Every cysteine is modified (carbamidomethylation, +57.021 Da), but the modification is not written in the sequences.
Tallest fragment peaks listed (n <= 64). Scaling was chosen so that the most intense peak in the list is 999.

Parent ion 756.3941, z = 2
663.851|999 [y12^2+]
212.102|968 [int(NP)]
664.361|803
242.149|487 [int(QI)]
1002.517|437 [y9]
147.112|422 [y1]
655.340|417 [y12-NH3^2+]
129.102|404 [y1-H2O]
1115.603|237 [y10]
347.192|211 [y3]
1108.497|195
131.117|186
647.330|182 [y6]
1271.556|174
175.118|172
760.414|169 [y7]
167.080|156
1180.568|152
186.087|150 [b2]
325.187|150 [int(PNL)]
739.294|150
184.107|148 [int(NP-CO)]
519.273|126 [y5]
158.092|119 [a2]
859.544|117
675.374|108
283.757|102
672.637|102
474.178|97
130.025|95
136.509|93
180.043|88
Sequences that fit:
1. ANPNLNQIQTAAEK (prob. 99%)
Modifications: none | Monoisotopic mass: 1510.7740 Da | Precursor mass error: -0.2 ppm | Explained intensity: 67% | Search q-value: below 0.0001 | Protein match: LisH domain-containing protein ARMC9 (TRIADDRAFT_57604, B3RZX0) | Observed mass: 1510.774 Da

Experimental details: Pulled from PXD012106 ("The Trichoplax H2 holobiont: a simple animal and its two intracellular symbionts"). Material from Trichoplax sp. H2 was analysed. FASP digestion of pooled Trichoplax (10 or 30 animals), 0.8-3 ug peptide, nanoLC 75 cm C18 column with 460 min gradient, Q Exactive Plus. Conditions of this sample: material: whole animals. The proteins had been digested by trypsin. Fragmented by HCD.